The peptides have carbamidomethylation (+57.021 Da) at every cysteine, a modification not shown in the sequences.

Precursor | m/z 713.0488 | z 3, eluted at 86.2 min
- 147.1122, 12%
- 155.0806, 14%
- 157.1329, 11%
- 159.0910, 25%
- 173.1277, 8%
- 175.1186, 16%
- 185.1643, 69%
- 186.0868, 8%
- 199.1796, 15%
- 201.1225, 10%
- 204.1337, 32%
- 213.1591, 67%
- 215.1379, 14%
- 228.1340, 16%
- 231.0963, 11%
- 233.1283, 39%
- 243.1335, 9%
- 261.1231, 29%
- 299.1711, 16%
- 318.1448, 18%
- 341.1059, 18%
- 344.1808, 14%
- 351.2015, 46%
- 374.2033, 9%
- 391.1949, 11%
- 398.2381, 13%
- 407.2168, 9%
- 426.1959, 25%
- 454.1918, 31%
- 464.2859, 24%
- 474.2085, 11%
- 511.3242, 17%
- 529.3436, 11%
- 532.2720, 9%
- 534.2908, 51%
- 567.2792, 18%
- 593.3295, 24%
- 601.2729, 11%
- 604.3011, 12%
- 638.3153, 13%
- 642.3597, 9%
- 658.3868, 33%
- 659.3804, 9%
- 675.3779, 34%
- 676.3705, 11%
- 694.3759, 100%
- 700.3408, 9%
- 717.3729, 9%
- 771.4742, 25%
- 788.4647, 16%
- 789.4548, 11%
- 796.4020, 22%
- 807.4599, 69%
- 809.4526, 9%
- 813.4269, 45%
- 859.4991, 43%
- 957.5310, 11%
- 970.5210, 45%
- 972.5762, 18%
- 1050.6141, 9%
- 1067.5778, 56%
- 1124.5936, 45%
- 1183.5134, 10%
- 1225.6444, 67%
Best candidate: VLINAMNGVTGPYITEIFGK (99%)
Formula: C98H157N23O28S | Mass error: -2.0 ppm | Matched intensity: 68% | Bond coverage: 15 of 19 | Source protein: phosphoglucomutase (alpha-D-glucose-1,6-bisphosphate-dependent) (100124235, A0A7M7LMW8) | Protein positions: 221-240 | Taxon: Nasonia vitripennis | Order taken from the database: V1-L2, I3-A5, N7-G8
Annotated peaks:
147.1122 → y1
155.0806 → int(GP)
173.1277 → int(VT-28)
185.1643 → a2
186.0868 → int(NA)
201.1225 → int(VT)
204.1337 → y2
213.1591 → b2
215.1379 → int(IT)
228.1340 → int(IN)
231.0963 → int(TE)
233.1283 → int(PY-28)
243.1335 → int(EI)
261.1231 → int(PY)
299.1711 → int(INA)
318.1448 → int(GPY)
344.1808 → int(ITE)
351.2015 → y3
374.2033 → int(PYI)
464.2859 → y4
511.3242 → b5
534.2908 → y9^2
593.3295 → y5
642.3597 → b6
676.3705 → y6-18
694.3759 → y6
789.4548 → y7-18
796.4020 → b8-17
807.4599 → y7
813.4269 → b8
970.5210 → y8
1067.5778 → y9
1124.5936 → y10
1225.6444 → y11
Apparently also in the isolation window: DPQQEKEAQEWIEAIIGR, charge 3, m/z 714.03; its peaks: y1 175.1186, y5 529.3436, y6 658.3868, y7 771.4742, b10 1183.5134

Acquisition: Source species: Nasonia vitripennis. The proteins underwent trypsin digestion. Source instrument: Q Exactive HF.